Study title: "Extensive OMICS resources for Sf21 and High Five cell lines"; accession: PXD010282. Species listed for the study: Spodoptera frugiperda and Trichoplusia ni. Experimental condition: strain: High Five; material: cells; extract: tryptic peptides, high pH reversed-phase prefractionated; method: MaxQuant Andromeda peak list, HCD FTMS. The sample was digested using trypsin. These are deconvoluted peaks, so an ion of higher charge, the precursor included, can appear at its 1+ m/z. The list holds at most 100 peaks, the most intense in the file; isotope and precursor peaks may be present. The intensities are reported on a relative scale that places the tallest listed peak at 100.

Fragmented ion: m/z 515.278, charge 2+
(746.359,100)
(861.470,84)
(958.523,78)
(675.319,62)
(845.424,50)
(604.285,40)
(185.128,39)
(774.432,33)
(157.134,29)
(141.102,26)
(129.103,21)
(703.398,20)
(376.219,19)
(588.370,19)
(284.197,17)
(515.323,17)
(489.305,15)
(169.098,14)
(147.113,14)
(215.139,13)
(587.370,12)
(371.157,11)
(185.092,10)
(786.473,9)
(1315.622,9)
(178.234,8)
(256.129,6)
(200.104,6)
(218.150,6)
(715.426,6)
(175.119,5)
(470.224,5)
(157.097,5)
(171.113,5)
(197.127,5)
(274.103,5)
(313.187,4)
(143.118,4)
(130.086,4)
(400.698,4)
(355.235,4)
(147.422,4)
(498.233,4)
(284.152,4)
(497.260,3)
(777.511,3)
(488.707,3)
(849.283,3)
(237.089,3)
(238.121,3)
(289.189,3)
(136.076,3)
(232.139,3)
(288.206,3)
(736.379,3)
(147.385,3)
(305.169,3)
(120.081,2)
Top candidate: ALVAAGWEGR
Match confidence: 0.99
Cleavages seen: 7 of 9 | Measured neutral mass: 1028.541 Da | Residues the ladder does not order: G6-E8
Fragment matches: VA-CO internal (143.118), a2 (157.134), VA internal (171.113), y1 (175.119), b2 (185.128), AAG internal (200.104), y2 (232.139), b3 (284.197), b4 (355.235), y5 (604.285), y6 (675.319), y7 (746.359), y8 (845.424), y9 (958.523)